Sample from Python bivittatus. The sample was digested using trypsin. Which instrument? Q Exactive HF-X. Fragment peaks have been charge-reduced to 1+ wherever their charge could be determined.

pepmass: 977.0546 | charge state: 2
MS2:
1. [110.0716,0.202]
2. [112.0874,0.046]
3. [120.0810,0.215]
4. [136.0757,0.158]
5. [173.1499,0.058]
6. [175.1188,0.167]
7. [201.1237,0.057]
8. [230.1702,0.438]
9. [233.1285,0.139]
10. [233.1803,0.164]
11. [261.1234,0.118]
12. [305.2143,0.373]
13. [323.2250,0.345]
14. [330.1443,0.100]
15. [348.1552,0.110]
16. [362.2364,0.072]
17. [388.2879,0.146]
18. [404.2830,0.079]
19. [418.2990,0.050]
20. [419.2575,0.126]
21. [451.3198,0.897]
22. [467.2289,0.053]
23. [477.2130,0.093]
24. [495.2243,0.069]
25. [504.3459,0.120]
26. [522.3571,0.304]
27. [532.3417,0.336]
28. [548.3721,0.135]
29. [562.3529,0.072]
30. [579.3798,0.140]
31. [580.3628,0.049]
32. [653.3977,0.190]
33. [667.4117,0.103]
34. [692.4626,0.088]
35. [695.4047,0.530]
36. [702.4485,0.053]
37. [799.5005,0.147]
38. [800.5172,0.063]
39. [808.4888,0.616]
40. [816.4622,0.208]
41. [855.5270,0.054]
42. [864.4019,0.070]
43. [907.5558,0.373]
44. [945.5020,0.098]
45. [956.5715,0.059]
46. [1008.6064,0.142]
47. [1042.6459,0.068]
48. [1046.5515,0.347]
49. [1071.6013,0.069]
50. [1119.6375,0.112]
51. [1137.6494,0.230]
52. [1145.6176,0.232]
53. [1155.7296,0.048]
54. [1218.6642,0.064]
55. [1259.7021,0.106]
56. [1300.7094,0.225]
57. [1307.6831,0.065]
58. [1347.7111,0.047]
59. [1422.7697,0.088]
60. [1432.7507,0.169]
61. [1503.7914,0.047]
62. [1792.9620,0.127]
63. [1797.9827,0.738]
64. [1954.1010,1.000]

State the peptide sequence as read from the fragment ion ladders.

The 2+ precursor at m/z 977.0546 corresponds to a neutral mass of 1952.095 Da.

The y series goes from the C-terminus, and its starting value is water plus a proton (19.018):
y1 451.3198: +432.3020 = K(+304.21)
y2 522.3571: +71.0373 = A
y3 653.3977: +131.0406 = M
y4 816.4622: +163.0645 = Y
y5 945.5020: +129.0398 = E
y6 1046.5515: +101.0495 = T
y7 1145.6176: +99.0661 = V
From: last y ion; to: whole peptide (MH+); difference: 807.48 = a gap, left open

b ladder, starting at 1.007 for a proton, read from the N-terminus:
b1 362.2364: +361.2291 = G with the terminal +304.21
b2 419.2575: +57.0211 = G
b3 532.3417: +113.0842 = L/I
b4 695.4047: +163.0630 = Y
b5 808.4888: +113.0841 = L/I
b6 907.5558: +99.0670 = V
b7 1008.6064: +101.0506 = T
b8 1137.6494: +129.0430 = E
b9 1300.7094: +163.0600 = Y
Subtract the last b ion from the whole peptide (MH+, less water): 634.38 = a gap, left open

The matching peptide is [+304.2071]-GGLYIVTEYMAK[+304.2071]; 1952.094 Da is its calculated mass. The ladders do not distinguish L from I.

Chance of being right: 99%
Interpreted peaks: y1 = 451.32, b5 = 808.49, b4 = 695.40, whole tag = 305.21, b6 = 907.56, y6 = 1046.55, b3 = 532.34, y2 = 522.36, y7 = 1145.62, b8 = 1137.65, b9 = 1300.71, y4 = 816.46, y3 = 653.40, Imm-Y = 136.08, b7 = 1008.61, b2 = 419.26, a3 = 504.35, b8-H2O = 1119.64, a4 = 667.41, y5 = 945.50, b1 = 362.24, int. VT = 201.12